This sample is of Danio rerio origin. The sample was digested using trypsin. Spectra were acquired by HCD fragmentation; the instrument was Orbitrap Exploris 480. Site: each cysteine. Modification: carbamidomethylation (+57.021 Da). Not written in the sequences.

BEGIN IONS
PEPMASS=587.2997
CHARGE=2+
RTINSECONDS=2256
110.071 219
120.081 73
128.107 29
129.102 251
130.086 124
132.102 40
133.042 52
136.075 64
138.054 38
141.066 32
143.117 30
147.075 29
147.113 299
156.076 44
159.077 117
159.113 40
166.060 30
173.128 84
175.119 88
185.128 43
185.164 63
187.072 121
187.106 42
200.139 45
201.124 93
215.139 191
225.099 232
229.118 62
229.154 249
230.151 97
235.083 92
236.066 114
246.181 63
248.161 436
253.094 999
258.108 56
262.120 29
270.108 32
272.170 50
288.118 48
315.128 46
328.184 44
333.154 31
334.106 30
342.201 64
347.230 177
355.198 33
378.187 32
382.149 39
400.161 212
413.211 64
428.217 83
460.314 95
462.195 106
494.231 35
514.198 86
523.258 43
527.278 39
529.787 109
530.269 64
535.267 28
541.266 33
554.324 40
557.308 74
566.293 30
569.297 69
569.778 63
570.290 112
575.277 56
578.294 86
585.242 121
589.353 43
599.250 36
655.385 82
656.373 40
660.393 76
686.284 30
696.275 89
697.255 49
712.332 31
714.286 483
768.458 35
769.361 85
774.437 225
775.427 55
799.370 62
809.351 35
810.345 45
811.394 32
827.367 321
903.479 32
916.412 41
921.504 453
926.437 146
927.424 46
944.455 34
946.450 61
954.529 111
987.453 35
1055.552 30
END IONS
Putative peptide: DHFNAEIVTK
Confidence in the match: 99%
Lower-ranked matches: none in contention
Molecular formula: C52H80N14O17
Calculated monoisotopic mass: 1172.5826 Da
Intensity explained: 63%
Bond coverage: 9 of 9
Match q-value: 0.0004
From protein: Activating signal cointegrator 1 complex subunit 3 (snrnp200, B0S754)
Residues: 1730-1739
Observed mass: 1172.585 Da
Residues the ladder does not order: none
Annotation: Imm-H (110.071), Imm-F (120.081), y1-H2O (129.102), y1-NH3 (130.086), y1 (147.113), internal-VT-CO (173.128), internal-VT (201.124), a2 (225.099), y2-H2O (230.151), b2-H2O (235.083), y2 (248.161), b2 (253.094), internal-FN (262.120), internal-NAE (315.128), internal-FNA (333.154), internal-EIV (342.201), y3 (347.230), b3-H2O (382.149), b3 (400.161), internal-NAEI (428.217), y4 (460.314), internal-FNAE (462.195), y9(2+) (529.787), precursor-H2O(2+) (578.294), b5 (585.242), y5 (589.353), y6 (660.393), b6-H2O (696.275), b6-NH3 (697.255), b6 (714.286), y7 (774.437), a7 (799.370), b7-H2O (809.351), b7-NH3 (810.345), b7 (827.367), y8 (921.504), b8 (926.437)